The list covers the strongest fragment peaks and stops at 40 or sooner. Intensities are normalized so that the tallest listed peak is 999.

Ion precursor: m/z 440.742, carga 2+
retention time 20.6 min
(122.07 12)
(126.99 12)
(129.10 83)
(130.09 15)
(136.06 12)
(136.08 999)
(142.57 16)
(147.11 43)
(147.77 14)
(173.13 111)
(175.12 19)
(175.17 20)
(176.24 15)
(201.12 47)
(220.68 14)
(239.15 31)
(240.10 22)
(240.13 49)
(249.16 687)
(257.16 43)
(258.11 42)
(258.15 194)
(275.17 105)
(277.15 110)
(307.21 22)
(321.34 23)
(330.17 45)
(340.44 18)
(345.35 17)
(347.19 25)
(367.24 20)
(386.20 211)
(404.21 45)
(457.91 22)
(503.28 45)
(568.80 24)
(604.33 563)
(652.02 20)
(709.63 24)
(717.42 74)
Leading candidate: YLTVEQK
How sure: 99%
Elemental formula: C40H65N9O13 | Monoisotopic mass: 879.4702 Da | Matched intensity: 89% | Protein match: Protein HflC (THSYN_15665, A0A2K8U9J6) | Organism: Candidatus Thiodictyon
Explained peaks:
147.11  y(1)+
275.17  y(2)+
404.21  y(3)+
503.28  y(4)+
604.33  y(5)+
717.42  y(6)+
277.15  b(2)+
129.10  y(1)-H2O+
130.09  y(1)-NH3+
257.16  y(2)-H2O+
258.15  y(2)-NH3+
386.20  y(3)-H2O+
249.16  a(2)+
173.13  internal TV-CO
201.12  internal TV
240.10  internal EQ-H2O
258.11  internal EQ
330.17  internal TVE
136.08  Y immonium

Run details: The analysed material came from Candidatus Thiodictyon syntrophicum str. Cad16. Experimental condition: strain: Cad16T; genome: GCA_002813775.1; material: cells from in situ dialysis bag culture; medium: autotrophic Pfennig's medium II; setting: Lake Cadagno chemocline, in situ. Proteolytic enzyme: trypsin. Note that the data were acquired on Q Exactive with HCD fragmentation.